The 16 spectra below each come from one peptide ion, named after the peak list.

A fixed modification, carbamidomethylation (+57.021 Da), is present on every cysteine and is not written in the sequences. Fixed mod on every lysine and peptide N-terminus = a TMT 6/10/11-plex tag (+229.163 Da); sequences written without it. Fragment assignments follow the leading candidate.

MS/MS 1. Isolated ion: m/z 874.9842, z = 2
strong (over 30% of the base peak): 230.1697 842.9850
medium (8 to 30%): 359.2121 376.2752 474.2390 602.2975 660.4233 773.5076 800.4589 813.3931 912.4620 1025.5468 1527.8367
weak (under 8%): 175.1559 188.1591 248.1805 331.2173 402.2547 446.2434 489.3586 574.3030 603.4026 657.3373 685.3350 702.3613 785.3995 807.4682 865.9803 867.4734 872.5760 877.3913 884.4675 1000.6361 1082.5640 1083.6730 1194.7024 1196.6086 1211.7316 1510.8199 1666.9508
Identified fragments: y1 +K (376.2752), y2 +L (489.3586), y3 +N (603.4026), y4 +G (660.4233), y5 +I (773.5076), y6 +V (872.5760), y7 +Q (1000.6361), b1 +E (359.2121), b2 +D (474.2390), b3 +Q (602.2975), b5 +M(+15.99)Q (877.3913), y8-64 (1083.6730), y9-64 (1211.7316), b4-64 (685.3350), b5-64 (813.3931), b6-64 (912.4620), b7-64 (1025.5468), b8-64 (1082.5640), b9-64 (1196.6086), a1 (331.2173), a2 (446.2434), a3 (574.3030), p-64^2+ (842.9850), p-18^2+ (865.9803), whole tag (230.1697)
Ranked matches: {"EDQM(+15.99)QVIGNLK": "99%"}

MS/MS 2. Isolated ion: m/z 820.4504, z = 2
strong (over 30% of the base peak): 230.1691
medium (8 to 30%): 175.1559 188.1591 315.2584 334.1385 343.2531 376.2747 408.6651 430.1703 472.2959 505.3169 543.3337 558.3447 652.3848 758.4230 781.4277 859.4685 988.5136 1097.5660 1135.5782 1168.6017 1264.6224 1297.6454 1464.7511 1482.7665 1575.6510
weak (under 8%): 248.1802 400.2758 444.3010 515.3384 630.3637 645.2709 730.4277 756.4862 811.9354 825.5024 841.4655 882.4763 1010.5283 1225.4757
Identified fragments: y1 +K (376.2747), y2 +E (505.3169), y3 +F (652.3848), y4 +E (781.4277), y5 +T (882.4763), y6 +Q (1010.5283), y7 +S (1097.5660), y8 +A (1168.6017), y9 +E (1297.6454), b1 +I (343.2531), b2 +E (472.2959), b3 +A (543.3337), b4 +S (630.3637), b5 +Q (758.4230), b6 +T (859.4685), b7 +E (988.5136), b8 +F (1135.5782), b9 +E (1264.6224), b6-18 (841.4655), a1 (315.2584), a2 (444.3010), a3 (515.3384), a5 (730.4277), p-17^2+ (811.9354), whole tag (230.1691)
Ranked matches: {"IEASQTEFEK": "99%"}

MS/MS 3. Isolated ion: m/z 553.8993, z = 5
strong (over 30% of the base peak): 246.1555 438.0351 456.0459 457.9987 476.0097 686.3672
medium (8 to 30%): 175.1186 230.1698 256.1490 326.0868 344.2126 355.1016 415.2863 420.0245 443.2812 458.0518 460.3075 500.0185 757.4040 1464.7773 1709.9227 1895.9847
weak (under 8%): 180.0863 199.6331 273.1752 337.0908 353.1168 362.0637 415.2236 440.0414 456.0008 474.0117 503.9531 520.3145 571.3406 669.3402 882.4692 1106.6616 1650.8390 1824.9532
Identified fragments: y1 +R (175.1186), y2 +A (246.1555), y7^2+ (520.3145), y11^3+ (503.9531), y13 +AE (1709.9227), y14 +D (1824.9532), y15 +A (1895.9847), b1 +N (344.2126), b2 +V (443.2812), b3 +Q (571.3406), b4 +D (686.3672), b5 +A (757.4040), b4-17 (669.3402), a2 (415.2863), whole tag (230.1698)
Ranked matches: {"NVQDAIADAEQRGEHALKDAR": "99%"}

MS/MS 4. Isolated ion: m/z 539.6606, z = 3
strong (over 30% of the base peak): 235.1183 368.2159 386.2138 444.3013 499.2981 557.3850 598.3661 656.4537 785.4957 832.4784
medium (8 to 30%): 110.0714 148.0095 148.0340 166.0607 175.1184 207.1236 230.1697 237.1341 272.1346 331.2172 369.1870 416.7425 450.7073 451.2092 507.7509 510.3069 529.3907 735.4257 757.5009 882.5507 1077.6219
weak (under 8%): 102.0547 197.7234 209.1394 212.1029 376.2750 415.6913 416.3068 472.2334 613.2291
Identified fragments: y1 +R (175.1184), y3 +PN (386.2138), y4 +I (499.2981), y5 +V (598.3661), y6 +H (735.4257), y6^2+ (368.2159), y7 +P (832.4784), y7^2+ (416.7425), b1 +T (331.2172), b2 +L (444.3013), b3 +I (557.3850), b4 +V (656.4537), b5 +E (785.4957), b6 +P (882.5507), b7^2+ +H (510.3069), y2-17 (272.1346), y3-17 (369.1870), a2 (416.3068), a3 (529.3907), a5 (757.5009), int PH-28 (207.1236), int HV-28 (209.1394), int PN (212.1029), int PH (235.1183), int HV (237.1341), immonium E (102.0547), immonium H (110.0714), whole tag (230.1697)
Ranked matches: {"TLIVEPHVIPNR": "99%"}

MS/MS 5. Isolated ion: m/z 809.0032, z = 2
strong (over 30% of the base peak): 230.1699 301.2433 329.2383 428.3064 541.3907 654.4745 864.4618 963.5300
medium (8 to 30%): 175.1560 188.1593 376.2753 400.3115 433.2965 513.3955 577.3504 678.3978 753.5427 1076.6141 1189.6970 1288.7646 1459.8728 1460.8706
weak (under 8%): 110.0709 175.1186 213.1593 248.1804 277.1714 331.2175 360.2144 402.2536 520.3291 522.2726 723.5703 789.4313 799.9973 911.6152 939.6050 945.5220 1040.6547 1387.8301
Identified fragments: y1 +K (376.2753), y2 +G (433.2965), y3 +S (520.3291), y4 +G (577.3504), y5 +T (678.3978), y7 +GE (864.4618), y8 +V (963.5300), y9 +I (1076.6141), y10 +L (1189.6970), y11 +V (1288.7646), b1 +V (329.2383), b2 +V (428.3064), b3 +L (541.3907), b4 +I (654.4745), b5 +V (753.5427), b7 +GE (939.6050), b8 +T (1040.6547), y6-18 (789.4313), y8-18 (945.5220), a1 (301.2433), a2 (400.3115), a3 (513.3955), a7 (911.6152), p-18^2+ (799.9973), int VL (213.1593), whole tag (230.1699)
Ranked matches: {"VVLIVGETGSGK": "99%"}

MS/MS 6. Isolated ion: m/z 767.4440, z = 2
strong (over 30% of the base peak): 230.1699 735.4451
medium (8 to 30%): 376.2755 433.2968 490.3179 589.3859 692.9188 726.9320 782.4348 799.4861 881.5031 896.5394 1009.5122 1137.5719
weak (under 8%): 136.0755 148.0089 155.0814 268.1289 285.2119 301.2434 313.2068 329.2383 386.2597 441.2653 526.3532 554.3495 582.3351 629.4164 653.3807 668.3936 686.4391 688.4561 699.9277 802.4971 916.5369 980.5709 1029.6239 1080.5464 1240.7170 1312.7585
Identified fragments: y1 +K (376.2755), y2 +N (490.3179), y3 +V (589.3859), y4 +V (688.4561), y5 +N (802.4971), y6 +N (916.5369), y7 +L (1029.6239), b2-64 (441.2653), b3-64 (554.3495), b4-64 (668.3936), b5-64 (782.4348), b6-64 (881.5031), b7-64 (980.5709), p-64^2+ (735.4451), whole tag (230.1699)
Ranked matches: {"M(+15.99)QLNNVVNK": "90%"}

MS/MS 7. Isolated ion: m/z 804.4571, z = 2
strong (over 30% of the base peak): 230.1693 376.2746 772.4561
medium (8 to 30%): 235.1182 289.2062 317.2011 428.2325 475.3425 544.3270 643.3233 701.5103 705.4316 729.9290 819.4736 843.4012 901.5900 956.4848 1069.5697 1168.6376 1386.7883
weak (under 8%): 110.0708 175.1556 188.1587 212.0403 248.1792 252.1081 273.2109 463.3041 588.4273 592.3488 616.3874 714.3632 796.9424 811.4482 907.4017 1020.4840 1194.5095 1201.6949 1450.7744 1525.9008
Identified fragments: y1 +K (376.2746), y2 +V (475.3425), y3 +L (588.4273), y4 +L (701.5103), y6 +AE (901.5900), b1 +S (317.2011), b6 (907.4017), b7 +L (1020.4840), b4-64 (643.3233), b5-64 (714.3632), b6-64 (843.4012), b7-64 (956.4848), b8-64 (1069.5697), b9-64 (1168.6376), a1 (289.2062), p-64^2+ (772.4561), whole tag (230.1693)
Ranked matches: {"SM(+15.99)QDAELLVK": "99%"}

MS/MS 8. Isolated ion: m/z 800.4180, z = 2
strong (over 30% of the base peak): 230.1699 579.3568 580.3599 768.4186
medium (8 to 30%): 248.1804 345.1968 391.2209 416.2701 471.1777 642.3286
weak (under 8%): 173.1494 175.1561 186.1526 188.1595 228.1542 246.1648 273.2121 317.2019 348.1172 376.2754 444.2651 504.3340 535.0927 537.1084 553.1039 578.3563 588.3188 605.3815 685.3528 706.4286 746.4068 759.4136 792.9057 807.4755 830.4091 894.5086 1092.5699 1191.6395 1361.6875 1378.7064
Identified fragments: y1 +K (376.2754), y2 +Q (504.3340), y3 +T (605.3815), y4 +T (706.4286), y5 +T (807.4755), y6 +S (894.5086), b1 +D (345.1968), b2 +V (444.2651), y8-64 (1092.5699), y9-64 (1191.6395), b4-64 (642.3286), b6-64 (830.4091), a1 (317.2019), a2 (416.2701), p-64^2+ (768.4186), whole tag (230.1699)
Ranked matches: {"DVM(+15.99)DSTTTQK": "99%"}

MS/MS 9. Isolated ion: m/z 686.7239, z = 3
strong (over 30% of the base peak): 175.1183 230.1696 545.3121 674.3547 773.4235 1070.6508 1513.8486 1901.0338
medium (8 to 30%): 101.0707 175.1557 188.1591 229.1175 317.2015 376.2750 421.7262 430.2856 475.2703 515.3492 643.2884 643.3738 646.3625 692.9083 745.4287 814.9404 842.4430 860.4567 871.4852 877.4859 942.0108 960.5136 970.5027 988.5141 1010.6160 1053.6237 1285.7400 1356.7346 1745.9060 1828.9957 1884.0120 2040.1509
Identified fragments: y1 +R (175.1183), y7 (1070.6508), y9 +SQ (1285.7400), y9^2+ (643.3738), y10^2+ +V (692.9083), y11 +E (1513.8486), y12^2+ +D (814.9404), y13^2+ +L (871.4852), b1 +S (317.2015), b2 +L (430.2856), b3 +D (545.3121), b4 +E (674.3547), b5 +V (773.4235), b6 +S (860.4567), b7 +Q (988.5141), y2-17 (515.3492), y7-17 (1053.6237), b6-18 (842.4430), b7-18 (970.5027), a4 (646.3625), a5 (745.4287), a7 (960.5136), int LD (229.1175), immonium Q (101.0707), whole tag (230.1696)
Ranked matches: {"SLDEVSQPAQELKR": "99%"}

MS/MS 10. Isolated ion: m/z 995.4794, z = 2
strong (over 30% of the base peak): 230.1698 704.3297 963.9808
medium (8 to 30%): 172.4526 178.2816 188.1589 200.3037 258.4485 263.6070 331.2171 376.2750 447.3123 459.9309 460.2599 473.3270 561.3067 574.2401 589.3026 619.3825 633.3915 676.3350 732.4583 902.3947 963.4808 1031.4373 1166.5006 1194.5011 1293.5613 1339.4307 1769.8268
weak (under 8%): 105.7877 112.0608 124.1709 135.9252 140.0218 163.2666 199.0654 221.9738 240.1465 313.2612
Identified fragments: y1 +K (376.2750), y2 +A (447.3123), y3 +W (633.3915), y4 +V (732.4583), b1 +T (331.2171), b2 +E (460.2599), b3 +E (589.3026), b4 +D (704.3297), b6-64 (902.3947), b7-64 (1031.4373), b8-64 (1194.5011), b9-64 (1293.5613), a3 (561.3067), a4 (676.3350), p-64^2+ (963.4808), whole tag (230.1698)
Ranked matches: {"TEEDM(+15.99)DEYVWAK": "99%"}

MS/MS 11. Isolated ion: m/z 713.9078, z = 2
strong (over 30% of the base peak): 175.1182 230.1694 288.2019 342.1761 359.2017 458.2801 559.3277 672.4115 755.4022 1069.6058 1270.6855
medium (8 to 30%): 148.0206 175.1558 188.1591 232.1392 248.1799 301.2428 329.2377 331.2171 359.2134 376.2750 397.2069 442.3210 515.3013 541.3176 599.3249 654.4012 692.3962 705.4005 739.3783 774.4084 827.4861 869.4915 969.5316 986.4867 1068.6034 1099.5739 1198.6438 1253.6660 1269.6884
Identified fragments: y1 +R (175.1182), y3 +PS (359.2017), y7 (755.4022), y9 +TI (969.5316), b1 +E (359.2134), b2 +V (458.2801), b3 +T (559.3277), b4 +I (672.4115), b8 (1068.6034), y3-17 (342.1761), b3-18 (541.3176), b4-18 (654.4012), a1 (331.2171), int PGLE (397.2069), whole tag (230.1694)
Ranked matches: {"EVTIPGLEPSR": "99%"}

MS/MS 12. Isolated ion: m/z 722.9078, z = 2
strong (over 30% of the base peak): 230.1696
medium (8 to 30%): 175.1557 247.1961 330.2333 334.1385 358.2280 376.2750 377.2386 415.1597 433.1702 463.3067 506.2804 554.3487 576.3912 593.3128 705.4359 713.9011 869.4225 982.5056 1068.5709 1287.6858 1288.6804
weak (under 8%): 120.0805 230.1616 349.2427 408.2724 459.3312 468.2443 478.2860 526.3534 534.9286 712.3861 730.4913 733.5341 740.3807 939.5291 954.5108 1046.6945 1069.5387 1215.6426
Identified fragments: y1 +K (376.2750), y2 +S (463.3067), y3 +I (576.3912), y4 +E (705.4359), y6 +SF (939.5291), y7 +E (1068.5709), b1 +F (377.2386), b2 +E (506.2804), b3 +S (593.3128), b4 +F (740.3807), b5 +E (869.4225), b6 +I (982.5056), b7 +S (1069.5387), a1 (349.2427), a2 (478.2860), a4 (712.3861), a6 (954.5108), p-18^2+ (713.9011), immonium F (120.0805), whole tag (230.1696)
Ranked matches: {"FESFEISK": "99%"}

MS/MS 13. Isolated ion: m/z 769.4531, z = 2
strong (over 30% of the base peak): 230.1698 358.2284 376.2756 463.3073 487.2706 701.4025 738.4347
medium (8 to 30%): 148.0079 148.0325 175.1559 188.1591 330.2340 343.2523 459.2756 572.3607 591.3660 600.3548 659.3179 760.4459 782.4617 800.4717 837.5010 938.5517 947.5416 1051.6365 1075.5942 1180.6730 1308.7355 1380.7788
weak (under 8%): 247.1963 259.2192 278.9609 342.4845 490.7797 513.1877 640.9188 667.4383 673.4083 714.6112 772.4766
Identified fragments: y1 +K (376.2756), y2 +S (463.3073), y3 +Q (591.3660), y4 +F (738.4347), y5 +V (837.5010), y6 +T (938.5517), y7 +L (1051.6365), y8 +E (1180.6730), b1 +Q (358.2284), b2 +E (487.2706), b3 +L (600.3548), b4 +T (701.4025), b5 +V (800.4717), b6 +F (947.5416), b7 +Q (1075.5942), b5-18 (782.4617), a1 (330.2340), a2 (459.2756), a3 (572.3607), a4 (673.4083), a5 (772.4766), p-18^2+ (760.4459), whole tag (230.1698)
Ranked matches: {"QELTVFQSK": "99%"}

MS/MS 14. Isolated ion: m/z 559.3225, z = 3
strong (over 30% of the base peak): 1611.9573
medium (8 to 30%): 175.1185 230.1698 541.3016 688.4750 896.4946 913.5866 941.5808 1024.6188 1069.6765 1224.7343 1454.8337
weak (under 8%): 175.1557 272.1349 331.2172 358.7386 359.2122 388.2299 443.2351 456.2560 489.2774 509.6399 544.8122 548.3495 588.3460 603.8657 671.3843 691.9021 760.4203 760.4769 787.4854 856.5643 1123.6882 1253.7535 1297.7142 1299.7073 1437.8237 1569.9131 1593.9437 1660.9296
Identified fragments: y1 +R (175.1185), y3 +VN (388.2299), y4 +T (489.2774), y5 +V (588.3460), b1 +E (359.2122), b2^2+ +K (358.7386), b4 +PQ (941.5808), b5^2+ +M(+15.99) (544.8122), y2-17 (272.1349), y6-64 (671.3843), y8-64 (896.4946), y9-64 (1253.7535), b5-64 (1024.6188), b6-64 (1123.6882), b7-64 (1224.7343), a1 (331.2172), a2 (688.4750), a4 (913.5866), whole tag (230.1698)
Ranked matches: {"EKPQM(+15.99)VTVNR": "99%"}

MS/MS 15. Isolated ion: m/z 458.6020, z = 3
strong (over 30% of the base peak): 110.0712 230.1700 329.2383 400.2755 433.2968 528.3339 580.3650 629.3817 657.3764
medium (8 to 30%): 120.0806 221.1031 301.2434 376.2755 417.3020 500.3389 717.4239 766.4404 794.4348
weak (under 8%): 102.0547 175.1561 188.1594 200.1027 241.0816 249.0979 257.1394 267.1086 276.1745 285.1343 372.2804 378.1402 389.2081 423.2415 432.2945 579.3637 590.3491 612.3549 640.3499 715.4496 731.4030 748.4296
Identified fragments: y1 +K (376.2755), y2 +G (433.2968), y3 +F (580.3650), y4 +H (717.4239), b1 +V (329.2383), b2 +A (400.2755), b3 +Q (528.3339), b4 +E (657.3764), b5 +H (794.4348), b4-17 (640.3499), b5-17^2+ (389.2081), a1 (301.2434), a2 (372.2804), a3 (500.3389), a4 (629.3817), a5 (766.4404), int AQ (200.1027), int EH-18 (249.0979), int HF-28 (257.1394), int EH (267.1086), int HF (285.1343), immonium E (102.0547), immonium H (110.0712), immonium F (120.0806), whole tag (230.1700)
Ranked matches: {"VAQEHFGK": "99%"}

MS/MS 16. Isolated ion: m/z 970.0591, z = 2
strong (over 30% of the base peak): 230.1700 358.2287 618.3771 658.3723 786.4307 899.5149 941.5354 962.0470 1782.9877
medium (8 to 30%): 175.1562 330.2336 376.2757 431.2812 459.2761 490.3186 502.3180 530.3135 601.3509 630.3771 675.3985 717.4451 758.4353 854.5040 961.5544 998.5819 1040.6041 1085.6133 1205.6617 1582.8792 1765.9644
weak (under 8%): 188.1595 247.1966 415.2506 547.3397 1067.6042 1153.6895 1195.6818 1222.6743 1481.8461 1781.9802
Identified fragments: y1 +K (376.2757), y2 +N (490.3186), y3 +Q (618.3771), y4 +V (717.4451), y5 +H (854.5040), y6 +S (941.5354), y7 +V (1040.6041), y8 +I (1153.6895), b1 +Q (358.2287), b2 +T (459.2761), b3 +A (530.3135), b4 +Q (658.3723), b5 +Q (786.4307), b6 +I (899.5149), b7 +V (998.5819), b8 +S (1085.6133), b9 +H (1222.6743), y3-17 (601.3509), b8-18 (1067.6042), a1 (330.2336), a2 (431.2812), a3 (502.3180), a4 (630.3771), a5 (758.4353), p-17^2+ (961.5544), whole tag (230.1700)
Ranked matches: {"QTAQQIVSHVQNK": "99%"}

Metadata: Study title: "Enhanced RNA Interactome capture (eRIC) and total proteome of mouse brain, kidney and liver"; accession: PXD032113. The sample under study is from Mus musculus. Ex vivo enhanced RNA interactome capture (eRIC) was used to define the RNA-bound proteomes of mouse brain, kidney and liver, comparing UV-crosslinked organ cryosections with non-crosslinked controls and with the total proteome input. Enzymatic digestion was performed using trypsin. Source instrument: Orbitrap Fusion Lumos.